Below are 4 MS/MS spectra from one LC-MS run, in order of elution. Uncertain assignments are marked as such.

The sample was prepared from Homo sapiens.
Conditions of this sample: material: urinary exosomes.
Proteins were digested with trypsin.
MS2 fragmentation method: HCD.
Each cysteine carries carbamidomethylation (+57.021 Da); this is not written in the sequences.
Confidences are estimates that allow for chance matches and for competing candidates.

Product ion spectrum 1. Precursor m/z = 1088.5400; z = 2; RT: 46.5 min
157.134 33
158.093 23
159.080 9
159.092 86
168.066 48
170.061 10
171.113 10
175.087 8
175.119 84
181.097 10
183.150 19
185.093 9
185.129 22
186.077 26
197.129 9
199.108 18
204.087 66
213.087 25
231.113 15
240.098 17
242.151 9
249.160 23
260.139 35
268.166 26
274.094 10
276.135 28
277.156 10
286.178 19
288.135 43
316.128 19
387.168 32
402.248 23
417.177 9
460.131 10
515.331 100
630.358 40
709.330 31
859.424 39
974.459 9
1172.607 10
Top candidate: AITWEQFQVVDNDDIGAVR (almost certain)
Chemical formula: C96H146N26O32
Species: Homo sapiens
Peak identities: 157.134 (a2) | 158.093 (y1-NH3) | 159.092 (immonium W) | 171.113 (int IG) | 175.119 (y1) | 185.129 (b2) | 242.151 (int IGA) | 260.139 (int TW-CO) | 268.166 (b3-H2O) | 276.135 (int QF) | 286.178 (b3) | 288.135 (int TW) | 316.128 (int WE) | 402.248 (y4) | 417.177 (int TWE) | 460.131 (int DNDD) | 515.331 (y5) | 630.358 (y6) | 859.424 (y8) | 974.459 (y9) | 1172.607 (y11)

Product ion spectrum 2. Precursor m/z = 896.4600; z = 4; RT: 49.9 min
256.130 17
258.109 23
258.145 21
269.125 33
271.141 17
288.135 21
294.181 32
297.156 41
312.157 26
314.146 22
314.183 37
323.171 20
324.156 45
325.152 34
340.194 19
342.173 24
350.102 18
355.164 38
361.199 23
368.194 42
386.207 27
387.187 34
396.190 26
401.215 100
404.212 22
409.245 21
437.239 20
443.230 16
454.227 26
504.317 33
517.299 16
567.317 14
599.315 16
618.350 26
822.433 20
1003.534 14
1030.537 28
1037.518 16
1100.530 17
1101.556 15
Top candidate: AGNVAPGTFTLYLHPVDN[+0.9840]QPPEILNTGFTIQEK (less likely) / AGNVAPGTFTLYLHPVDNQ[+0.9840]PPEILNTGFTIQEK (less likely) / AGN[+0.9840]VAPGTFTLYLHPVDNQPPEILNTGFTIQEK (less likely)
The peaks do not settle the modification site.
Peak identities, taking the likeliest candidate: 256.130 (int PGT) | 258.145 (y2-H2O) | 271.141 (int GNV) | 314.183 (a4) | 323.171 (int QPP) | 324.156 (int PPE) | 325.152 (b4-NH3) | 342.173 (b4) | 386.207 (y3-H2O) | 387.187 (y3-NH3) | 396.190 (b5-NH3) | 404.212 (y3) | 437.239 (int PPEI) | 517.299 (y4) | 618.350 (y5) | 822.433 (y7) | 1037.518 (y9)

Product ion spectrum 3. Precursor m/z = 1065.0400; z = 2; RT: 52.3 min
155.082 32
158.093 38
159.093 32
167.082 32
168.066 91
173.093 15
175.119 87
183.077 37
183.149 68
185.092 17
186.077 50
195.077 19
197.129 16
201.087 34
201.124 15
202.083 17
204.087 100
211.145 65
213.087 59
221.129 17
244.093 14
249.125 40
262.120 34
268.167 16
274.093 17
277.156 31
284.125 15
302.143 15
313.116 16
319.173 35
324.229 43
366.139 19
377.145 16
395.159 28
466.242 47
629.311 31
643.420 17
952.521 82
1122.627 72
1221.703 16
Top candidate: EAETFNSQVGLPILYFSGR with an M+1 precursor (highly likely)
Chemical formula: C97H146N24O30
Species: Homo sapiens
Peak identities: 158.093 (y1-NH3) | 173.093 (a2) | 175.119 (y1) | 183.077 (b2-H2O) | 201.087 (b2) | 268.167 (int GLP) | 302.143 (y3-NH3) | 319.173 (y3) | 324.229 (int LPI) | 466.242 (y4) | 629.311 (y5) | 952.521 (y8) | 1122.627 (y10) | 1221.703 (y11)

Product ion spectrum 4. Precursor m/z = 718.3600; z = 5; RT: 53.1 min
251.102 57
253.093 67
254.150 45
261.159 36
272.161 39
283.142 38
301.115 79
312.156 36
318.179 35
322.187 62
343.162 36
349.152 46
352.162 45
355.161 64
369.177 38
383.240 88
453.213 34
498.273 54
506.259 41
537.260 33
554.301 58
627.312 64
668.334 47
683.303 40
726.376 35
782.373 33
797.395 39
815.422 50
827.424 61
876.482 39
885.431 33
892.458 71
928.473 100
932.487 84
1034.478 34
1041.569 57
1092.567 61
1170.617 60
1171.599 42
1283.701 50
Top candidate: KPDVNWGSSTQALSYVSALDNALELTTVEDHVK (highly likely)
Chemical formula: C157H247N41O55
Species: Homo sapiens
Peak identities: 254.150 (int ALS-H2O) | 272.161 (int ALS) | 301.115 (int DNA) | 312.156 (int PDV) | 343.162 (int LDN) | 352.162 (int DHV) | 383.240 (y3) | 498.273 (y4) | 537.260 (b5-NH3) | 554.301 (b5) | 627.312 (y5) | 726.376 (y6) | 797.395 (b7) | 827.424 (y7) | 928.473 (y8) | 1041.569 (y9) | 1170.617 (y10) | 1283.701 (y11)